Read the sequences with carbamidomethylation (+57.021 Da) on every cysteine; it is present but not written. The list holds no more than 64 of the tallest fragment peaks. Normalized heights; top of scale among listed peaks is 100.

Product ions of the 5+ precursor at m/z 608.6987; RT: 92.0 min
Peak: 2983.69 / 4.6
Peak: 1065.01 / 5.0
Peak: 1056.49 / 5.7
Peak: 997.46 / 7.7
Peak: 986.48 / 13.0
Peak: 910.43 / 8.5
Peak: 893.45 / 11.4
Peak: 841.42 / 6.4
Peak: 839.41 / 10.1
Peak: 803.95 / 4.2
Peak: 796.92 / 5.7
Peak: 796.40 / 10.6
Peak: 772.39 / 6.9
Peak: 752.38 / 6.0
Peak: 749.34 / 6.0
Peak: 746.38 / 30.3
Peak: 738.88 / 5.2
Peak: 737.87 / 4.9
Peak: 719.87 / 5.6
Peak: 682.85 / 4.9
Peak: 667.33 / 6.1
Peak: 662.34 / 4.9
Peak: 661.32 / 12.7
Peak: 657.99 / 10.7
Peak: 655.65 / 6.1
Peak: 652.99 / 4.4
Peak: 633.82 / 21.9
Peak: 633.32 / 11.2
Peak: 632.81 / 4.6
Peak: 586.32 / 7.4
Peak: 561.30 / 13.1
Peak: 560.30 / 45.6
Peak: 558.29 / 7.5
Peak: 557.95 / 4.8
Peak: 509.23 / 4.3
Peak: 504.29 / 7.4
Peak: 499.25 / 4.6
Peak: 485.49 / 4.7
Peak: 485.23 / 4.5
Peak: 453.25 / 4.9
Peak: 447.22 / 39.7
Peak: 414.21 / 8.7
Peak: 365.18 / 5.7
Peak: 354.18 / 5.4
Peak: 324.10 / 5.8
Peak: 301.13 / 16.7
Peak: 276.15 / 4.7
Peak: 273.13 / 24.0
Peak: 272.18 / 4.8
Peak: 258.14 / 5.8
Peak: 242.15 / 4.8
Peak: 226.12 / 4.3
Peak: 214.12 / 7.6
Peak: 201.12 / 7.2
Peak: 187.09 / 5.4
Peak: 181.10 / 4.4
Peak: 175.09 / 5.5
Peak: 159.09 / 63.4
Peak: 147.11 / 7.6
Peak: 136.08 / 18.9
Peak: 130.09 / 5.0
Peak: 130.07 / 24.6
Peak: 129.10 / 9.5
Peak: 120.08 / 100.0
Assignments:
- 120.08: immonium F
- 129.10: y(1)-H2O
- 130.09: y(1)-NH3
- 136.08: immonium Y
- 147.11: y(1)
- 159.09: immonium W
- 187.09: y(3)-NH3++
- 201.12: internal LS
- 242.15: internal IQ
- 258.14: y(2)-H2O
- 273.13: a(2)
- 276.15: y(2)
- 301.13: b(2)
- 365.18: y(6)-NH3++
- 414.21: b(3)
- 447.22: y(4)
- 560.30: y(5)
- 746.38: y(6)
- 893.45: y(7)
- 1065.01: b(19)-H2O++
What it could be: {"NWIQYKEGFGHLSPTGTTEFWLGNEK": 0.90}
Modifications: none
Chemical formula: C141H199N35O41
Calculated monoisotopic mass: 3038.4563 Da
Mass error: +0.3 ppm
Cleavages seen: 8 of 25
Protein match: Fibrinogen gamma chain (FGG, P02679)
Taxon: Homo sapiens
Neutral mass: 3038.457 Da
Residues whose order the peaks leave open: N1-W2, Q4-E19, G23-N24

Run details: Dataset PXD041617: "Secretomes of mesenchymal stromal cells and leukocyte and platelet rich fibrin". Origin (species): Homo sapiens. Recorded for this sample: material: L-PRF conditioned medium; extract: conditioned medium, 3 kDa ultrafiltration. Proteolysis: trypsin. Mass spectrometer LTQ Orbitrap Elite, fragmentation HCD.